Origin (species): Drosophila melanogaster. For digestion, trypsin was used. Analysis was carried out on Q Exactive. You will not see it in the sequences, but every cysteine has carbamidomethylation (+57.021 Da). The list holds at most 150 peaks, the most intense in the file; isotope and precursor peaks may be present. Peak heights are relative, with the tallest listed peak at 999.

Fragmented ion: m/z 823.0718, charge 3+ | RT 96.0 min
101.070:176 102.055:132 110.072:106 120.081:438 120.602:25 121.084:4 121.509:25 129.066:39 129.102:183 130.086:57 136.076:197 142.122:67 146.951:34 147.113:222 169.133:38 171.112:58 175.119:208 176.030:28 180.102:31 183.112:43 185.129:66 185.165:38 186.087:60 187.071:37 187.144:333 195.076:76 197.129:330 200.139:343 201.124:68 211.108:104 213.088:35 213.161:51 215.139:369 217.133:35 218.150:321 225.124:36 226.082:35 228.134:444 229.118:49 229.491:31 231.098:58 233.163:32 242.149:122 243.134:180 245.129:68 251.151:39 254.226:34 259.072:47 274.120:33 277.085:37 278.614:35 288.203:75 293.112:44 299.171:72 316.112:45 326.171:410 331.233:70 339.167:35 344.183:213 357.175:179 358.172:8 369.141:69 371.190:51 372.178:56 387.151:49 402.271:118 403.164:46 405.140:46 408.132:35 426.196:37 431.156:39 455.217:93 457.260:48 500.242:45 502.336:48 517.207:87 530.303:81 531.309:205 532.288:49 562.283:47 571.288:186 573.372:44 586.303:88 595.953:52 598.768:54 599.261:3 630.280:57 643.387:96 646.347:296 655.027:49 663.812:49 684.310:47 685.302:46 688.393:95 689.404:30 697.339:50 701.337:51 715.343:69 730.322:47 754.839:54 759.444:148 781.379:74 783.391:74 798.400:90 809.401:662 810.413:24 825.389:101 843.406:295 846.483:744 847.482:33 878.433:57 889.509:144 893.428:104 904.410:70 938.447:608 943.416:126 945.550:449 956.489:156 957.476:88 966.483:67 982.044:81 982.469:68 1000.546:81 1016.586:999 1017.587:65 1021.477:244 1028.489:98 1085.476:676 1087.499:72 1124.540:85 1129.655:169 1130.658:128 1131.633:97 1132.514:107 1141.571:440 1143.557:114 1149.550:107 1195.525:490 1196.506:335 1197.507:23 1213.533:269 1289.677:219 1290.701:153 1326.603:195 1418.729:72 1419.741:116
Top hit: LTELEEQLNALQM(ox)EYDEALAK
Confidence: 0.99
Mods: oxidation on M13
Cleavages seen: 18 of 20
Species: Drosophila melanogaster
Observed mass: 2466.194 Da
Residues the ladder does not order: L1-T2, N9-A10
Peak labels: [(101.070, "Imm-Q"), (102.055, "Imm-E"), (129.102, "y1-H2O"), (130.086, "y1-NH3"), (136.076, "Imm-Y"), (147.113, "y1"), (185.129, "internal AL"), (186.087, "internal NA"), (187.144, "a2"), (197.129, "b2-H2O"), (200.139, "y2-H2O"), (201.124, "y2-NH3"), (213.088, "internal TE-H2O"), (215.139, "b2"), (218.150, "y2"), (225.124, "internal EL-H2O"), (228.134, "internal LN"), (231.098, "internal TE"), (242.149, "internal QL"), (243.134, "internal EL"), (259.072, "internal M(ox)E-H2O"), (277.085, "internal M(ox)E"), (293.112, "internal EY"), (299.171, "internal LNA"), (316.112, "internal DEA"), (326.171, "b3-H2O"), (331.233, "y3"), (344.183, "b3"), (369.141, "internal EEQ-H2O"), (371.190, "internal EQL"), (372.178, "internal ELE"), (387.151, "internal EEQ"), (402.271, "y4"), (405.140, "internal QM(ox)E"), (457.260, "b4"), (531.309, "y5"), (586.303, "b5"), (598.768, "y10-NH3²⁺"), (646.347, "y6"), (663.812, "y11²⁺"), (697.339, "b6-H2O"), (715.343, "b6"), (809.401, "y7"), (825.389, "b7-H2O"), (843.406, "b7"), (938.447, "y8"), (956.489, "b8"), (1021.477, "y9-CH4SO"), (1085.476, "y9"), (1124.540, "b10-NH3"), (1141.571, "b10"), (1195.525, "y10-H2O"), (1196.506, "y10-NH3"), (1197.507, "y10-NH3 M+1"), (1213.533, "y10"), (1326.603, "y11")]